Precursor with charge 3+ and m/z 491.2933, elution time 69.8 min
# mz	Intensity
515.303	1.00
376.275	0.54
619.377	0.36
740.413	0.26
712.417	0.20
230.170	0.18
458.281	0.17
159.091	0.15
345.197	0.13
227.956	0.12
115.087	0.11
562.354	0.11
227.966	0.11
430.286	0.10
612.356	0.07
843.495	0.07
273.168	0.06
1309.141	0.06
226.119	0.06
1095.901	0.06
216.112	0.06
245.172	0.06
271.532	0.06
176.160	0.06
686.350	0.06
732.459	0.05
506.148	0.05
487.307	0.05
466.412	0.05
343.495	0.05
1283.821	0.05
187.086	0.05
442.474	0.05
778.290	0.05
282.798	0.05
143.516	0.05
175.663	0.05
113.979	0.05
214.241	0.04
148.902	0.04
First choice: [TMT6plex]-DLGPQIGWK[TMT6plex], probability 99%
Modifications: a TMT 6/10/11-plex tag on the N-terminus and a TMT 6/10/11-plex tag on K9
Error: -1.3 ppm
Matched intensity: 72%
Backbone bonds with an ion: 8 of 8
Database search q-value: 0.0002
Fragment ions:
y1 376.28
y2 562.35
y3 619.38
y4 732.46
b1 345.20
b2 458.28
b3 515.30
b4 612.36
b5 740.41
y2-NH3^2 273.17
y5-NH3 843.50
a2 430.29
a3 487.31
a5 712.42
internal PQ 226.12
imm W 159.09
tag ion 230.17

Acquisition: The sample comes from Drosophila melanogaster. The sample: material: embryos; time: 18-24 h after egg laying; extract: anti-HA immunoprecipitation; mixed conditions: BRWD3-HA IP and Oregon-R control IP, 3 replicates each. Enzymatic digestion was performed using trypsin. Note that the data were acquired on Orbitrap Fusion with HCD fragmentation.